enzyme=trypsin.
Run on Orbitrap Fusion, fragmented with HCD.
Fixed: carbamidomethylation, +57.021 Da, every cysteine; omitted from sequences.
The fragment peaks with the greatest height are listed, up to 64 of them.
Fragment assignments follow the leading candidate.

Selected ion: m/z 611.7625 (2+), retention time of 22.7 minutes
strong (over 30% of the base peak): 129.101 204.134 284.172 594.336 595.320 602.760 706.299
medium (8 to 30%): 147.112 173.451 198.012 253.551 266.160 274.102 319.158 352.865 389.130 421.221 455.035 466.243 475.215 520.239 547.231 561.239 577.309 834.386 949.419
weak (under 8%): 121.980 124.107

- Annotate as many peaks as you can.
  y7 706.299; y2 204.134; y1-H2O 129.101; prec-H2O++ 602.760; y11++ 561.239; b4 389.130; y9++ 475.215; y5 520.239; b3 274.102; y9 949.419; y8 834.386; y1 147.112; y3 319.158

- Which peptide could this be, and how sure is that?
  1) TGDDKGESNDGK: 99%

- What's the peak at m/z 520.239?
  The peak at m/z 520.239 belongs to y5, i.e. the last 5 residues (SNDGK), charge 1+.

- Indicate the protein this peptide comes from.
  Tyrosine-protein phosphatase non-receptor type 11 (PTPN11, Q06124), residues 153 to 164.